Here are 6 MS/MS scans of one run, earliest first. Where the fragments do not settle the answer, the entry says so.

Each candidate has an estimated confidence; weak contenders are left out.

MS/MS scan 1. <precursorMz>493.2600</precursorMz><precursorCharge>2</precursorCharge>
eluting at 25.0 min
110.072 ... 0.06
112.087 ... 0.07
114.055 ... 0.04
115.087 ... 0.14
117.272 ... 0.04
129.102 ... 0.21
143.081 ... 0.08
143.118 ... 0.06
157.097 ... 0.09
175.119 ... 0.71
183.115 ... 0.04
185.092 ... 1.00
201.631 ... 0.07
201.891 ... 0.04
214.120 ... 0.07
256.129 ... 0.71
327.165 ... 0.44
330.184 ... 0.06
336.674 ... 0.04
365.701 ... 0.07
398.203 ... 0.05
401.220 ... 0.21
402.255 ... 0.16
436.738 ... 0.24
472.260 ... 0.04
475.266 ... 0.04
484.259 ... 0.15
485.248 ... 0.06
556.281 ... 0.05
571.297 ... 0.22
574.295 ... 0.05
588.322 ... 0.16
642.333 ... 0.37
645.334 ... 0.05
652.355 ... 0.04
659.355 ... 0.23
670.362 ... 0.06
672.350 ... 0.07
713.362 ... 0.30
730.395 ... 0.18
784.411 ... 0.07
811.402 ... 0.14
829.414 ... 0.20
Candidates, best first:
1. (ac)-AAAAADLANR | highly likely
Modified residues: acetylation on the N-terminus
Precursor mass error: +6.7 ppm
Observed mass: 984.505 Da
Order taken from the database: D6-N9
What each peak is:
- b2, 185.09
- b3, 256.13
- y1, 175.12
- b4, 327.17
- y6-NH3, 642.33
- y7-NH3, 713.36
- y9(2+), 436.74
- y6, 659.36
- y8(2+), 401.22
- y7, 730.40
- precursor-H2O(2+), 484.26
- int AA-CO, 115.09
- b9, 811.40
- a2, 157.10
- int AA, 143.08
- immonium R-NH3, 112.09
- y7(2+), 365.70
- int AAA, 214.12
- b5, 398.20
- b1, 114.06

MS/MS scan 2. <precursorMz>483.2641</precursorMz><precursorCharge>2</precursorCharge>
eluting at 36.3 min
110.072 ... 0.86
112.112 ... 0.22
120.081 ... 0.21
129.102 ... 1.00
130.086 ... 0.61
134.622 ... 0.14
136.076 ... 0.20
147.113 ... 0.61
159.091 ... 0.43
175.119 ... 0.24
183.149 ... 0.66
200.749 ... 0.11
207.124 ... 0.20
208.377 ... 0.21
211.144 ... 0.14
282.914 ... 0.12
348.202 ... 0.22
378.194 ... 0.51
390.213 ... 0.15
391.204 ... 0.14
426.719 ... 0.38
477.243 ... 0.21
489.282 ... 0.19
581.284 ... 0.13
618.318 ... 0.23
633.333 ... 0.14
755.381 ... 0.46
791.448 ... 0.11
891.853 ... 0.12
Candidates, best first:
1. (+26)-LAHEVGWK | more likely than not
Observed mass: 964.514 Da
What each peak is:
- y1-H2O, 129.10
- immonium H, 110.07
- a2, 183.15
- y1, 147.11
- y1-NH3, 130.09
- y6(2+), 378.19
- y6, 755.38
- immonium W, 159.09
- y5, 618.32
- b3, 348.20
- a1, 112.11
- b4, 477.24
- y4, 489.28
- y3, 390.21
- b6, 633.33
- b2, 211.14

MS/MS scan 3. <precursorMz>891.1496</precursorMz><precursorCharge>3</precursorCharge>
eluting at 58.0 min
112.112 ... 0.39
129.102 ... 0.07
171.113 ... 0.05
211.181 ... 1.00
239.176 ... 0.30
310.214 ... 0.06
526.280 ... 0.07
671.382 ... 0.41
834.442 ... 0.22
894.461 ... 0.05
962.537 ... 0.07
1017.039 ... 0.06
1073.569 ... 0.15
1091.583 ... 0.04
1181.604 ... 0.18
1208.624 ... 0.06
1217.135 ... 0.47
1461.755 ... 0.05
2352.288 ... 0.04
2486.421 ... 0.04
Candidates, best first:
1. (+26)-VIATDINESKLQELEKYPGIQTR | less likely
Observed mass: 2670.427 Da
What each peak is:
- a2, 211.18
- y21(2+), 1217.14
- y6, 671.38
- b2, 239.18
- y7, 834.44
- y20(2+), 1181.60
- y18(2+), 1073.57
- y8, 962.54
- b5, 526.28
- y17(2+), 1017.04
- b3, 310.21
- y21-NH3(2+), 1208.62
- y12, 1461.76
- int GI, 171.11
- y9, 1091.58

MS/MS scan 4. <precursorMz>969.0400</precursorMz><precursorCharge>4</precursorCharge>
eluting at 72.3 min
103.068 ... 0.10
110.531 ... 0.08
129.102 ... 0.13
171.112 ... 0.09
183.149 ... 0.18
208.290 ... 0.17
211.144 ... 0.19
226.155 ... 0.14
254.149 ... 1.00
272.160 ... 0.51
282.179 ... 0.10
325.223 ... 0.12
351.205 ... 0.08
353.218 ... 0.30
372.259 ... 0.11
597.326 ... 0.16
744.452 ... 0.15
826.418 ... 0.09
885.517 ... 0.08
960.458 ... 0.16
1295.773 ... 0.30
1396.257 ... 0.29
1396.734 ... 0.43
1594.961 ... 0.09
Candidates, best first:
1. GLTVPIASIDIPSGWDVEKGNAGGIQPDLLISLTAPKK with an M+2 precursor | about even
2. GLTVPIASIDIPSGWDVEKGN(deam)AGGIQPDLLISLTAPKK with an M+1 precursor | less likely
The 1 Da shift has two readings: isotope or deamidation.
Observed mass: 3872.131 Da (M+2 peak)
What each peak is (top candidate):
- b3-H2O, 254.15
- b3, 272.16
- b4-H2O, 353.22
- y12, 1295.77
- y27(2+), 1396.26
- int PI, 211.14
- int PI-CO, 183.15
- int PIASID, 597.33
- y7, 744.45
- int PK, 226.16
- y1-H2O, 129.10
- y3, 372.26
- int PIA, 282.18
- b2, 171.11

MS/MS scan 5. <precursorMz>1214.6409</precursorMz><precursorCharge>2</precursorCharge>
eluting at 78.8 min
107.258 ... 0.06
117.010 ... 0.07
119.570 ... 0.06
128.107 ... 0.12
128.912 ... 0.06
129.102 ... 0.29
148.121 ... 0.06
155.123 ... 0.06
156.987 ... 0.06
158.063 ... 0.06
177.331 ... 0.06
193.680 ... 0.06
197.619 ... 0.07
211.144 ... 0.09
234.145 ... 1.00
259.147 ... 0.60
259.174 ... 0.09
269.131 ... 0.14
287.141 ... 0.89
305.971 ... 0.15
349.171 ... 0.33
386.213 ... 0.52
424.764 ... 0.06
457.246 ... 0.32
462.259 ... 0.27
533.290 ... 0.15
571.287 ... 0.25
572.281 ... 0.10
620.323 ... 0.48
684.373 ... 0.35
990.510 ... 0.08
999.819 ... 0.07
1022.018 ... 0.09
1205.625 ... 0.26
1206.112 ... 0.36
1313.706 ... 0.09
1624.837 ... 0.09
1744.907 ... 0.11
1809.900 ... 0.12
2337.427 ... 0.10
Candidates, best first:
1. (ac)-IMVANIEEVLQRGEALSALDSK | highly likely
Modified residues: acetylation on the N-terminus
Precursor mass error: -0.3 ppm
Observed mass: 2427.267 Da
Order taken from the database: I1-M2, E7-R12, G13-E14, A15-L16, S21-K22
What each peak is:
- y2, 234.15
- b2, 287.14
- a2, 259.15
- b3, 386.21
- y6, 620.32
- precursor-NH3(2+), 1206.11
- b6, 684.37
- y3, 349.17
- b4, 457.25
- y1-H2O, 129.10
- y4, 462.26
- precursor-H2O(2+), 1205.63
- b5, 571.29
- y5, 533.29
- b2-H2O, 269.13
- a1, 128.11
- y16, 1744.91
- b14, 1624.84
- y10, 990.51

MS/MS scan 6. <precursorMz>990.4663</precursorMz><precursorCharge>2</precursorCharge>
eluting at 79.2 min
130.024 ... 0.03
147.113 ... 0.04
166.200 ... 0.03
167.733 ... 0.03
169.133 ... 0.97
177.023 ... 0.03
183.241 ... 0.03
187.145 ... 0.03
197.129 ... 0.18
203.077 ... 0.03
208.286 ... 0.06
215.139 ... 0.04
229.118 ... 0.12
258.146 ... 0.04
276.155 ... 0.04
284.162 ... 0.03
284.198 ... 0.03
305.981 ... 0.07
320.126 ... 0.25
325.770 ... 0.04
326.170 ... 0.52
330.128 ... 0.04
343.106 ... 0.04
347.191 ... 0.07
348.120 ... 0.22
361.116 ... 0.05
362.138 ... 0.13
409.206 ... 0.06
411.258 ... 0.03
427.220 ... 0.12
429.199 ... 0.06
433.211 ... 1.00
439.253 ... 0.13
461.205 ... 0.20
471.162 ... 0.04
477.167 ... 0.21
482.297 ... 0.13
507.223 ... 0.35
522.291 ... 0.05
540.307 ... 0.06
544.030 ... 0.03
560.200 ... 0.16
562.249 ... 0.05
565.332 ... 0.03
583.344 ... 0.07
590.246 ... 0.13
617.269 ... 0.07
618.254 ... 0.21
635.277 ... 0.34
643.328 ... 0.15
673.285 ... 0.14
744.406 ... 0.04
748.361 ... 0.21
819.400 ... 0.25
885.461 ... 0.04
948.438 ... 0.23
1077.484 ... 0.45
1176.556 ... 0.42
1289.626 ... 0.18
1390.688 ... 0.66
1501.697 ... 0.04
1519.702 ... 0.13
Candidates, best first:
1. IC(triox)PVETLVEEAIQC(cam)AEK | highly likely
Modified residues: trioxidation on C2 and carbamidomethylation on C14
Precursor mass error: -2.4 ppm
Observed mass: 1978.918 Da
Order taken from the database: I1-P3
What each peak is:
- a4, 433.21
- int PV-CO, 169.13
- y12, 1390.69
- int PVE, 326.17
- y9, 1077.48
- y10, 1176.56
- y4, 507.22
- y5, 635.28
- y7, 819.40
- y8, 948.44
- int C(triox)PV, 348.12
- y5-NH3, 618.25
- int C(triox)PVE, 477.17
- y6, 748.36
- b4, 461.21
- int PV, 197.13
- y11, 1289.63
- b6-H2O, 673.29
- y13, 1519.70
- b3, 362.14
- b5, 590.25
- int PVET, 427.22
- int VE, 229.12
- y3, 347.19
- y5-H2O, 617.27
- int VEEA, 429.20
- int C(cam)AE, 361.12
- a5, 562.25
- int C(cam)AE-H2O, 343.11
- y13-H2O, 1501.70
- int EEA, 330.13
- y2-H2O, 258.15
- int TL, 215.14
- y1, 147.11
- y2, 276.16
- int TL-CO, 187.15

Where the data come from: Source species: Homo sapiens. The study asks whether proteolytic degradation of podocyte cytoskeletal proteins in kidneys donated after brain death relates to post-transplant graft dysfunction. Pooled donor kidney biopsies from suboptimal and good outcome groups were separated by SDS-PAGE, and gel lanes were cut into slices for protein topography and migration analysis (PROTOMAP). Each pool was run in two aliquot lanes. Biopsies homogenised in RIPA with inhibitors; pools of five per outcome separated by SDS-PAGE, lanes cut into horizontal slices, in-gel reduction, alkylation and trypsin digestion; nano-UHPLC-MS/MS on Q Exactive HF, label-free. The sample: run type: fraction series; material: kidney cortex biopsy, pooled; fraction: gel slice 19. Digest: trypsin. Instrument for these spectra: Q Exactive HF.